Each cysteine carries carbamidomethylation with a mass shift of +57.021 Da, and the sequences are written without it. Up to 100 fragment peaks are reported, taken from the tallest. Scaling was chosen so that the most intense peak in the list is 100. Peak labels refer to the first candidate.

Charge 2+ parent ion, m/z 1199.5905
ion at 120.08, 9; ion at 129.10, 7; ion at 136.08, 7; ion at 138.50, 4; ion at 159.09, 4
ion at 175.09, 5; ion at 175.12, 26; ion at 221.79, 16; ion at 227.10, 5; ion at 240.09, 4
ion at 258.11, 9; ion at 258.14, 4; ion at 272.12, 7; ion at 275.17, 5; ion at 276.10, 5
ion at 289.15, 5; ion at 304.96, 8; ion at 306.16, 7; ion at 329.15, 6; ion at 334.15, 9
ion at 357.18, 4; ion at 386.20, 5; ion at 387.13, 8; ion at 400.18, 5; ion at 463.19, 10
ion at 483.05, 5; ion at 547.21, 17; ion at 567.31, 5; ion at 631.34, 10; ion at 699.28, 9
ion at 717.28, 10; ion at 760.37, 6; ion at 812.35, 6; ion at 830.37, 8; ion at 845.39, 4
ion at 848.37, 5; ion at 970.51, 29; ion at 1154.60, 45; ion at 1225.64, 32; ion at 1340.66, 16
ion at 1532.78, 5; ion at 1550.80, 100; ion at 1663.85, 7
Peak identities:
y2 +QK: 275.17
y5 +NLE: 631.34
y6 +E: 760.37
y8 +PL: 970.51
y10 +PS: 1154.60
y11 +A: 1225.64
y12 +D: 1340.66
y14 +PI: 1550.80
y15 +L: 1663.85
b3 +AAE: 272.12
b4 +Q: 400.18
b5 +M(ox): 547.21
b8 +STL: 848.37
y1-H2O: 129.10
y2-NH3: 258.14
y3-H2O: 386.20
y14-H2O: 1532.78
b7-H2O: 717.28
b8-H2O: 830.37
EQ-H2O internal: 240.09
EQ internal: 258.11
QM(ox) internal: 276.10
AEQ internal: 329.15
LEN internal: 357.18
PLENL internal: 567.31
Top hit: AAEQM(ox)STLPIDAPSPLENLEQK (almost certain)
PTMs: oxidation on M5; Elemental formula: C102H168N26O38S; Monoisotopic mass: 2397.1734 Da; Mass error: -2.9 ppm; Cleavages seen: 12 of 21; Protein match: Microtubule-associated protein 4 (Map4, P27546)

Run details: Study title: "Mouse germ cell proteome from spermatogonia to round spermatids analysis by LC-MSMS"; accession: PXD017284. Sample origin: Mus musculus. Conditions of this sample: material: male germ cells; fraction: fraction 1. Protein digestion was performed with trypsin. Measured on Q Exactive HF (HCD).